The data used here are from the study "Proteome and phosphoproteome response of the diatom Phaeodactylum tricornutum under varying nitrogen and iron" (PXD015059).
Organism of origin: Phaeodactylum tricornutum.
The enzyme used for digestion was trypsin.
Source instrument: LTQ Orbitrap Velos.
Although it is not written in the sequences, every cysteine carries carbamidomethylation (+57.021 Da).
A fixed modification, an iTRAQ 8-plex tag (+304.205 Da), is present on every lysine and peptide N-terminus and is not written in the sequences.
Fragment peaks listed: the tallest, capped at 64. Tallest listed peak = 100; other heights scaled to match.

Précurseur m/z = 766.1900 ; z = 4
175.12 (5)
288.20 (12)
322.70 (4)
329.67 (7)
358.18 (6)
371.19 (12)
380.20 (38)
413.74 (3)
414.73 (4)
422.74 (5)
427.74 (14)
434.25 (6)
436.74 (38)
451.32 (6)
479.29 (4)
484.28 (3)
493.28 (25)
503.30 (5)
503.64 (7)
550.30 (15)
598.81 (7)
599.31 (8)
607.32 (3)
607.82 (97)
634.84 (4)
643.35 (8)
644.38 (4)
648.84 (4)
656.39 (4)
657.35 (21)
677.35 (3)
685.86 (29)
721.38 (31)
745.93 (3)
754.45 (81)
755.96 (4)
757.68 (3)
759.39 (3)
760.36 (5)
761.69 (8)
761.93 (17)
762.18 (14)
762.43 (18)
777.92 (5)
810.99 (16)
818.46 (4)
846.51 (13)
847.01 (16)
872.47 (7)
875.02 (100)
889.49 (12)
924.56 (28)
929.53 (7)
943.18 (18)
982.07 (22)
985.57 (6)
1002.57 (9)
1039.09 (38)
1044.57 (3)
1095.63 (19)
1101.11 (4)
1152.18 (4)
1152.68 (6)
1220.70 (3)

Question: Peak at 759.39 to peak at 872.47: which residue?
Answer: For a gap of 113.08, the match is leucine or isoleucine (L/I), with residue mass 113.08.

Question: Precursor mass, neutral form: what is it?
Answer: Neutral mass = 4 × (m/z − 1.00728) = 3060.731 Da.

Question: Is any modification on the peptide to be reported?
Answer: No modification to report.

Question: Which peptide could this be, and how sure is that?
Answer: ESHTLLNDVGALPVGVVIALDRAEIR
Reliability: very strong, 99%

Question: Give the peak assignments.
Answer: y1 = 175.12 | y2 = 288.20 | y5²⁺ = 322.70 | b3²⁺ = 329.67 | b4-H2O²⁺ = 371.19 | b4²⁺ = 380.20 | b5-H2O²⁺ = 427.74 | b1 = 434.25 | b5²⁺ = 436.74 | b6-H2O²⁺ = 484.28 | b6²⁺ = 493.28 | y14³⁺ = 503.30 | y14³⁺ isotope = 503.64 | b7²⁺ = 550.30 | b8-H2O²⁺ = 598.81 | b8-NH3²⁺ = 599.31 | b8²⁺ = 607.82 | y5 = 644.38 | b9-NH3²⁺ = 648.84 | y12²⁺ = 656.39 | b9²⁺ = 657.35 | b10-NH3²⁺ = 677.35 | b10²⁺ = 685.86 | b11²⁺ = 721.38 | y14-NH3²⁺ = 745.93 | y14²⁺ = 754.45 | b4 = 759.39 | parent-H2O⁴⁺ = 761.69 | parent-NH3⁴⁺ = 761.93 | parent-NH3⁴⁺ isotope = 762.18 | parent-NH3⁴⁺ 2nd isotope = 762.43 | b12²⁺ = 777.92 | y15²⁺ = 810.99 | y16²⁺ = 846.51 | y16²⁺ isotope = 847.01 | b5 = 872.47 | y17²⁺ = 875.02 | y18²⁺ = 924.56 | y19²⁺ = 982.07 | b6 = 985.57 | y20²⁺ = 1039.09 | b19²⁺ = 1095.63 | b20²⁺ = 1152.18 | b20²⁺ isotope = 1152.68